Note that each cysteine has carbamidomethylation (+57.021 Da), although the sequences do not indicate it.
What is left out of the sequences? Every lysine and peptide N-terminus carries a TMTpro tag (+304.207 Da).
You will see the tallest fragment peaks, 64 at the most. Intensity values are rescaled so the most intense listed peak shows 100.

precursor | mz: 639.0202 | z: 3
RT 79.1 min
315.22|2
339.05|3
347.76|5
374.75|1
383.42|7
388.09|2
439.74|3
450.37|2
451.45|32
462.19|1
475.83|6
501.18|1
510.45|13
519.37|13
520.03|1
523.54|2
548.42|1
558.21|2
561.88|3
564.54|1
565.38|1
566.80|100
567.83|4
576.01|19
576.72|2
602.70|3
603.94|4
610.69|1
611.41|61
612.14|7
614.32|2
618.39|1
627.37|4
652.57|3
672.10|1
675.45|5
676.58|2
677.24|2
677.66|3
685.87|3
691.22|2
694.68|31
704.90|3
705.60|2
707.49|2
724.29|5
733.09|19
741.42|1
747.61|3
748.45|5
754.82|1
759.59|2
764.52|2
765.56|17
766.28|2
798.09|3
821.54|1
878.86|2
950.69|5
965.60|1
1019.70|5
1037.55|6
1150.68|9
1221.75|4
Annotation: 451.45 -> y1+ +K | 694.68 -> y3+ +QD | 765.56 -> y4+ +A | 383.42 -> y4++ | 950.69 -> b6+ | 475.83 -> b6++ | 1037.55 -> b7+ +S | 519.37 -> b7++ | 1150.68 -> b8+ +L | 576.01 -> b8++ | 1221.75 -> b9+ +A | 611.41 -> b9++ | 675.45 -> b10++ +Q | 733.09 -> b11++ +D | 747.61 -> y4-H2O+ | 748.45 -> y4-NH3+ | 1019.70 -> b7-H2O+ | 510.45 -> b7-H2O++ | 566.80 -> b8-H2O++ or y2+
Leading candidate: MSALNESLAQDK (high, 99%)
PTMs: only the fixed ones
Precursor mass error: +0.5 ppm
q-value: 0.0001
Source protein: Rootletin (Crocc, Q8CJ40)
Protein's organism: Mus musculus
Precursor neutral mass: 1914.039 Da

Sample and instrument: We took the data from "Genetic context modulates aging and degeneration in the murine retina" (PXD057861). The sample material stems from Mus musculus. Sample details: material: retina; mixed conditions: nine mouse strains at 4, 12 and 18 months, both sexes, plus pooled carrier channel. The protease here was trypsin. Instrument used: Orbitrap Eclipse. Fragmentation used: CID. Fragment m/z values are accurate only to about 0.5.